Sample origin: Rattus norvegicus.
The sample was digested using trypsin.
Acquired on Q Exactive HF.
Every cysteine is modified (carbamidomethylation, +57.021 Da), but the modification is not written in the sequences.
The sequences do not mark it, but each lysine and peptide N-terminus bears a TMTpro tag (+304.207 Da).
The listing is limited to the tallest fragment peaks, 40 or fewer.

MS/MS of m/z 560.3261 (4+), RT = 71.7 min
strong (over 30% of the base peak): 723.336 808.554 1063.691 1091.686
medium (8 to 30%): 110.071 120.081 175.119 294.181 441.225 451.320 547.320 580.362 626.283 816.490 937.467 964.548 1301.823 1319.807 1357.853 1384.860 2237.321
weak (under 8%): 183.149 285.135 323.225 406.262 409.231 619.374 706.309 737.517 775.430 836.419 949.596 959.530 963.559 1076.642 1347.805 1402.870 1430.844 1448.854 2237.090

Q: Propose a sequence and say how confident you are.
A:
1. KAPWPLTLPGCPHR (0.99)

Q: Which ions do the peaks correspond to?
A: 175.119: y1, 409.231: y3, 285.135: y4^2, 626.283: y5, 723.336: y6, 836.419: y7, 937.467: y8, 737.517: b1, 808.554: b2, 1091.686: b4, 1301.823: b6, 1402.870: b7, 706.309: y6-17, 1384.860: b7-18, 1063.691: a4, 110.071: imm. H

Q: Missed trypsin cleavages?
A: Yes, 1: after K1.

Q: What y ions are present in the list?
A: y1, y3, y4, y5, y6, y7 and y8.

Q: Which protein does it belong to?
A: Lysosomal acid phosphatase (Acp2, P20611), residues 335 to 348.